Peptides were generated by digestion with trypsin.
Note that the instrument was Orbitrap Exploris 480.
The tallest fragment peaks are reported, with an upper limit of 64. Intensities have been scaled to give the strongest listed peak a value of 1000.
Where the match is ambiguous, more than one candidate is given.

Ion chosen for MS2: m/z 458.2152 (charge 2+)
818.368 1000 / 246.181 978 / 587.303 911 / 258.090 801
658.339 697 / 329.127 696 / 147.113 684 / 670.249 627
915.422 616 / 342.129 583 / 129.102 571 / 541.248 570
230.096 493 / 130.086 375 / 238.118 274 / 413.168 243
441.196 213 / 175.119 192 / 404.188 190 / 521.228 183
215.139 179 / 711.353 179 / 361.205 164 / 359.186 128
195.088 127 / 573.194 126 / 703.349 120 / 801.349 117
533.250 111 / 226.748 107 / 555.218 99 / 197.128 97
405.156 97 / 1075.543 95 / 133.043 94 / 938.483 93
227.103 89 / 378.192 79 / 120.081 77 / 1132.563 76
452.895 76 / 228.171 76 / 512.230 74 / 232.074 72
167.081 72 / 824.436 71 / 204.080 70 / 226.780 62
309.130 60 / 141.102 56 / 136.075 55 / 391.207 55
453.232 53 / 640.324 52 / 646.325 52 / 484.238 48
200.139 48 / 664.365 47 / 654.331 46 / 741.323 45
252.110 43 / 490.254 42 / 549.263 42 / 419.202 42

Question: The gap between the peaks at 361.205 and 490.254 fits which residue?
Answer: The spacing comes out at 129.049. That corresponds to glutamate (E), residue mass 129.043.

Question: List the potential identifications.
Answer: PC[+57.0215]APEDVK, 99%

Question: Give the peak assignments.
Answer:
129.102	y1-H2O
130.086	y1-NH3
133.043	C(cam) immonium
147.113	y1
204.080	internal-C[+57.0215]A-CO
227.103	internal-PE
228.171	y2-H2O
230.096	a2
232.074	internal-C[+57.0215]A
246.181	y2
258.090	b2
329.127	b3
342.129	internal-PED
361.205	y3
413.168	internal-APED
441.196	internal-PEDV
490.254	y4
555.218	b5
587.303	y5
640.324	y6-H2O
658.339	y6
670.249	b6
801.349	y7-NH3
818.368	y7
915.422	precursor